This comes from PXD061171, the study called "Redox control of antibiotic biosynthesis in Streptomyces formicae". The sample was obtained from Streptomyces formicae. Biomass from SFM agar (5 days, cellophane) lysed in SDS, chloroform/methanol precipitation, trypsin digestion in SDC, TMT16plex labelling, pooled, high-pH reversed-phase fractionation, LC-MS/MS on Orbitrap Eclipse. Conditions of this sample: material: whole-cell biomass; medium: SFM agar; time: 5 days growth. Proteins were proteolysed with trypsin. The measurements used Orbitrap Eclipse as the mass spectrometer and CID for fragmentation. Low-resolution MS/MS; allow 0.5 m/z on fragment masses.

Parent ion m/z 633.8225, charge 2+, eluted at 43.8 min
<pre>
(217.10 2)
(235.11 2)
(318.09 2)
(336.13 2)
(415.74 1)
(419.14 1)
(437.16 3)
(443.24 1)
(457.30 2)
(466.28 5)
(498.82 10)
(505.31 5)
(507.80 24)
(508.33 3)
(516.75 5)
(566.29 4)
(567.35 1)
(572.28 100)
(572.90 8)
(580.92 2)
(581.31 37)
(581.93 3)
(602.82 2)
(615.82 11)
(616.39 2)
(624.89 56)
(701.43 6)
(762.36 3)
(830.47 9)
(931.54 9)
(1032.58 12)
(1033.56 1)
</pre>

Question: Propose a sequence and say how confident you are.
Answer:
1. [TMTpro]-AEPVETTES: 99%

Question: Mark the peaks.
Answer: 235.11 [y2], 336.13 [y3], 437.16 [y4], 566.29 [y5], 762.36 [y7], 505.31 [b2], 701.43 [b4], 830.47 [b5], 931.54 [b6], 1032.58 [b7], 217.10 [y2-H2O], 419.14 [y4-H2O], 624.89 [parent-H2O++], 567.35 [y5 M+1], 1033.56 [b7 M+1]